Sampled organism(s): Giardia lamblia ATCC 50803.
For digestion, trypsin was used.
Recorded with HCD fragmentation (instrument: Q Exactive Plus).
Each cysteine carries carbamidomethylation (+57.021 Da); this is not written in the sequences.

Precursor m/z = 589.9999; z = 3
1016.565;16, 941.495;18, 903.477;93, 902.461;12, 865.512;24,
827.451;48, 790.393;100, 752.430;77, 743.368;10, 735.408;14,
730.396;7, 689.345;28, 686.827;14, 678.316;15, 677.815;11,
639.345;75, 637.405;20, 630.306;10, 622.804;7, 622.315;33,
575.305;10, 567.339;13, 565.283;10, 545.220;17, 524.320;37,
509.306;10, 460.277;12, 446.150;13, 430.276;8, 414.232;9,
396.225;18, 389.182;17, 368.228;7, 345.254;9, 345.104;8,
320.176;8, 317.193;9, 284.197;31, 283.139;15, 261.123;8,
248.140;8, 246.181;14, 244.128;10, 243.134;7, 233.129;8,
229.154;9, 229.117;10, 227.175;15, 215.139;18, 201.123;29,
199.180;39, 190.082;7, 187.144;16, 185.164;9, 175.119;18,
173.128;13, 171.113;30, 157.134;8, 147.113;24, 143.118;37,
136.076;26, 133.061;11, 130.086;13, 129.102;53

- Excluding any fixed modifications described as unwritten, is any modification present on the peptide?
  Nope.

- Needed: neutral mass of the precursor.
  Take the m/z, subtract 1.00728, multiply what remains by 3, and you get 1766.978 Da.

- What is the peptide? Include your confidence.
  DIKPANILITNDDVVK
Certainty: almost certain

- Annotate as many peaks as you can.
  147.11 = y1 +K; 246.18 = y2 +V; 173.13 = y3^2 +V; 460.28 = y4 +D; 575.31 = y5 +D; 689.35 = y6 +N; 790.39 = y7 +T; 903.48 = y8 +I; 1016.57 = y9 +L; 229.12 = b2 +DI; 639.35 = b6; 320.18 = b6^2; 752.43 = b7 +I; 865.51 = b8 +L; 129.10 = y1-H2O; 130.09 = y1-NH3; 229.15 = y2-NH3; 622.32 = b6-NH3; 735.41 = b7-NH3; 201.12 = a2; 187.14 = IT-CO internal; 199.18 = IL-CO internal; 215.14 = IT internal; 227.18 = IL internal; 283.14 = PAN internal; 345.10 = NDD internal; 396.23 = PANI internal; 446.15 = TNDD internal; 509.31 = PANIL internal

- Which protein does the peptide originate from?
  non-specific serine/threonine protein kinase (GL50803_008445, A8BXP9, Giardia intestinalis), residues 147 to 162.

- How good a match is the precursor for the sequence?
  The error is 0.0 ppm, given a calculated m/z of 589.9999.

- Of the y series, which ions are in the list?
  y1, y2, y3, y4, y5, y6, y7, y8 and y9.